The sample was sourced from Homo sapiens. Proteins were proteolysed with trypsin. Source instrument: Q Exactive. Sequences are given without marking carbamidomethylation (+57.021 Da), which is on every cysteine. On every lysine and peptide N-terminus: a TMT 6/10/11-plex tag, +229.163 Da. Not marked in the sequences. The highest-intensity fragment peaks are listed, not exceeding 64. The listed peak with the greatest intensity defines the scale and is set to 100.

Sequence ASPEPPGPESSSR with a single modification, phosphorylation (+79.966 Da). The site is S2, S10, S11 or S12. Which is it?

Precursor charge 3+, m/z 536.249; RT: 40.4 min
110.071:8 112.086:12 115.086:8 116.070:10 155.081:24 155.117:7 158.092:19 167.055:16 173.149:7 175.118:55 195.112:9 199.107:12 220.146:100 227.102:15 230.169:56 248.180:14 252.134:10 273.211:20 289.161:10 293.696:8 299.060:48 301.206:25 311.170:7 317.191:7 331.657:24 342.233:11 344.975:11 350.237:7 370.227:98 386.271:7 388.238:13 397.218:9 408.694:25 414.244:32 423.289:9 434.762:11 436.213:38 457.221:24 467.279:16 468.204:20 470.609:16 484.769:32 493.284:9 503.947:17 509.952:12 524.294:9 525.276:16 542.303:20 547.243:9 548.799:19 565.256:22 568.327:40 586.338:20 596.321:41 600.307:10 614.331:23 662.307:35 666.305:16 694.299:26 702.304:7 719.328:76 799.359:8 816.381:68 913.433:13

There is a fit between y_4 at 436.213, y_7 at 719.328 and y_8 at 816.381 and S2, and none between y_4 at 436.213, y_7 at 719.328 and y_8 at 816.381 and S10. Modification at S2 explains y_4 at 436.213, y_7 at 719.328 and y_8 at 816.381; modification at S11 does not. The modification must be on S2, not on S12, to fit y_4 at 436.213, y_7 at 719.328 and y_8 at 816.381. The answer is S2, corresponding to AS[Phospho]PEPPGPESSSR.

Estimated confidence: very high
Ions assigned:
y_1 175.118
y_4 436.213
y_6 662.307
y_6(2+) 331.657
y_7 719.328
y_8 816.381
y_8(2+) 408.694
y_9 913.433
y_9(2+) 457.221
b_1 301.206
b_2 468.204
b_3 565.256
b_4 694.299
y_1-NH3 158.092
y_7-NH3 702.304
y_8-NH3 799.359
b_2-H3PO4 370.227
b_3-H3PO4 467.279
b_3-H2O 547.243
b_4-H3PO4 596.321
a_1 273.211
a_4 666.305
int. PG 155.081
int. PP 195.112
int. PE-CO 199.107
int. PE 227.102
int. PPG 252.134
imm R-NH3 112.086
intact tag 230.169